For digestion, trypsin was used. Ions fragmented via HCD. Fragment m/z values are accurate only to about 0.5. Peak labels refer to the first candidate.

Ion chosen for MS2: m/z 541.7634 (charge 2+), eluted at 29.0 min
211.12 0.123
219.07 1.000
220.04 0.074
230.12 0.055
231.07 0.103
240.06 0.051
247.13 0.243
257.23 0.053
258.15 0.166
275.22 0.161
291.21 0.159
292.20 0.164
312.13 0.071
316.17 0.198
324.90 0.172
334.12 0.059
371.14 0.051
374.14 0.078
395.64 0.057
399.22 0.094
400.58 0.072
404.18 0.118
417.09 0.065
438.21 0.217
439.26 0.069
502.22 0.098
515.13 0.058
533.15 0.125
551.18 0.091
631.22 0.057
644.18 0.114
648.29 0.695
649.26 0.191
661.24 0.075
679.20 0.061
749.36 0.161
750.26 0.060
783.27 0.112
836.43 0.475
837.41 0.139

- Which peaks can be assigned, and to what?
  275.22 [y2], 438.21 [y3], 551.18 [y4], 648.29 [y5], 324.90 [y5(2+)], 749.36 [y6], 836.43 [y7], 247.13 [b2], 334.12 [b3], 257.23 [y2-18], 258.15 [y2-17], 631.22 [y5-17], 316.17 [b3-18], 417.09 [b4-18], 219.07 [a2], 439.26 [y3 iso1], 649.26 [y5 iso1], 750.26 [y6 iso1], 837.41 [y7 iso1]

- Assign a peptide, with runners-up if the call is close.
  DMSTPLYQK
Assignment confidence: 99%

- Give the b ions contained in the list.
  b2 and b3.